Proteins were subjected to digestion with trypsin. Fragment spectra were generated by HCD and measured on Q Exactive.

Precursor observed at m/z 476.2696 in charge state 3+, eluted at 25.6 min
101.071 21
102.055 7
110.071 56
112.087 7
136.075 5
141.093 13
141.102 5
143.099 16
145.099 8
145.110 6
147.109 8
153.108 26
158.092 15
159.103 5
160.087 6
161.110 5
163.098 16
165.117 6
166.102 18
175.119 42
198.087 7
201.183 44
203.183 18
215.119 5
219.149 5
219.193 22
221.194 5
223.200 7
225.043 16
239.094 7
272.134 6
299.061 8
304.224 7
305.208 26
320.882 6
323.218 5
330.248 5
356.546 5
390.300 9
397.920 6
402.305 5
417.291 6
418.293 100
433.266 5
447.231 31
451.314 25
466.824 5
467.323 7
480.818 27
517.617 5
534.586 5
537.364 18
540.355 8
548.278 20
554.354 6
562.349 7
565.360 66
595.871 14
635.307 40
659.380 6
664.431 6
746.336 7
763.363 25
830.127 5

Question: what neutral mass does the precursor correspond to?
The expression (m/z − 1.00728) × 3 evaluates to 1425.787 Da.

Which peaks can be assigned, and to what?
175.119 is y1+; 447.231 is y4+; 548.278 is y5+; 635.307 is y6+; 763.363 is y7+; 418.293 is b1+; 565.360 is b2+; 664.431 is b3+; 158.092 is y1-NH3+; 272.134 is y2-NH3+; 746.336 is y7-NH3+; 390.300 is a1+; 537.364 is a2+; 101.071 is immonium Q; 112.087 is immonium R-NH3

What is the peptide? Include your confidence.
[iTRAQ8plex]-LFVQSTSANR
Posterior probability: 99%

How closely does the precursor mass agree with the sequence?
Calculation gives m/z 476.2700, hence an error of -0.9 ppm.